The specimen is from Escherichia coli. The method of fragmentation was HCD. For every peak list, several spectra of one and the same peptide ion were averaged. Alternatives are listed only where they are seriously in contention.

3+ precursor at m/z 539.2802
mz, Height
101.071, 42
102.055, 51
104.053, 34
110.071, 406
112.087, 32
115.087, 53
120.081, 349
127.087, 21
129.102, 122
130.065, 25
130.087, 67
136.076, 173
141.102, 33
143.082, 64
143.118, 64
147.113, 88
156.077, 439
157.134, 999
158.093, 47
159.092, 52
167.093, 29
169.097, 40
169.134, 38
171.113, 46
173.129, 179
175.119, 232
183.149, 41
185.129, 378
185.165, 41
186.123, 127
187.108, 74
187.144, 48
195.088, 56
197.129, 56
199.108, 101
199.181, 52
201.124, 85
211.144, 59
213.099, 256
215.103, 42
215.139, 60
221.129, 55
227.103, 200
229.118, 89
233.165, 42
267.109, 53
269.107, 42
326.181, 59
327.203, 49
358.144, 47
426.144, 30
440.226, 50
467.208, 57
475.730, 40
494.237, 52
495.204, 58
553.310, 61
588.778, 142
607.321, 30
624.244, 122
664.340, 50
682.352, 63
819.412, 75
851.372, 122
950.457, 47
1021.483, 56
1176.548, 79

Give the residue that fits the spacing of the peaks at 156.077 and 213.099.
A gap of 57.022 fits glycine (G), residue mass 57.021.

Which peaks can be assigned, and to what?
102.055 imm E, 104.053 imm M, 110.071 imm H, 115.087 int(AA-CO), 143.082 int(AA), 143.118 int(IG-CO), 156.077 y1+, 157.134 a2+, 171.113 int(IG), 183.149 int(IP-CO), 185.129 b2+, 195.088 y2-H2O+, 199.108 int(PE-CO), 211.144 int(IP), 213.099 y2+, 227.103 int(PE), 267.109 int(HE), 269.107 int(MH), 326.181 y3+, 327.203 b4+, 358.144 int(PEM), 440.226 y4+, 475.730 y8++, 494.237 int(HELN), 495.204 int(PEMH), 553.310 y5+, 588.778 y10++, 624.244 int(PEMHE), 664.340 y6-H2O+, 682.352 y6+, 819.412 y7+, 950.457 y8+, 1176.548 y10+

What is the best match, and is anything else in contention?
* AIAAIPEMHELNIGH | 0.99

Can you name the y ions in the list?
y1, y2, y3, y4, y5, y6, y7, y8 and y10.

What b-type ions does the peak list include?
b2 and b4.